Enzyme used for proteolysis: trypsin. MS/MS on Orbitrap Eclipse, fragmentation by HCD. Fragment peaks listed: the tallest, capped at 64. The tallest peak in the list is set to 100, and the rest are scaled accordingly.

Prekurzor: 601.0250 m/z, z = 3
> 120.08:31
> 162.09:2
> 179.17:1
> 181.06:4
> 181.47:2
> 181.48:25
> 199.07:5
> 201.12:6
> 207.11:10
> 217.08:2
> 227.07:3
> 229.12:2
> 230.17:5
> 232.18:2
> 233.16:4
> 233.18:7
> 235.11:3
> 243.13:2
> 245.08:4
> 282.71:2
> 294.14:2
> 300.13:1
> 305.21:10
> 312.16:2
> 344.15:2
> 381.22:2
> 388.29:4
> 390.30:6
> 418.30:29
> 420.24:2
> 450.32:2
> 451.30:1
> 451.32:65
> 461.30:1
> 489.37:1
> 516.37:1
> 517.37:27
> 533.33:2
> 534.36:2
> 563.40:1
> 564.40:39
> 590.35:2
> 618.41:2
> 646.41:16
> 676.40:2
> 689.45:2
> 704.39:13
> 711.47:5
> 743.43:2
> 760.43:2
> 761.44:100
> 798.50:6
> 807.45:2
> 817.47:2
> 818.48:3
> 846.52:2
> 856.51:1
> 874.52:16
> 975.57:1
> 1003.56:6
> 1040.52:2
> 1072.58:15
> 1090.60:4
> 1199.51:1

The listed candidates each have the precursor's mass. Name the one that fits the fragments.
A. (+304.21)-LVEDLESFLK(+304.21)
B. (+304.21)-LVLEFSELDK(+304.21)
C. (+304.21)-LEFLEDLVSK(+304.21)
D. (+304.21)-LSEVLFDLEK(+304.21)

A, sequence (+304.21)-LVEDLESFLK(+304.21).

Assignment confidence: near certain
Fragment annotation: imm(F) = 120.08, int ES-H2O = 199.07, int VE-CO = 201.12, int SF-CO = 207.11, int ES = 217.08, int ED-H2O = 227.07, int VE = 229.12, int SF = 235.11, int LE = 243.13, int ED = 245.08, y2^2 = 282.71, intact tag = 305.21, int VED = 344.15, a1 = 390.30, b1 = 418.30, y1 = 451.32, a2 = 489.37, b2 = 517.37, y2 = 564.40, a3 = 618.41, b3 = 646.41, y3 = 711.47, b4-H2O = 743.43, b4 = 761.44, y4 = 798.50, a5 = 846.52, b5-H2O = 856.51, b5 = 874.52, a6 = 975.57, b6 = 1003.56, b7-H2O = 1072.58, b7 = 1090.60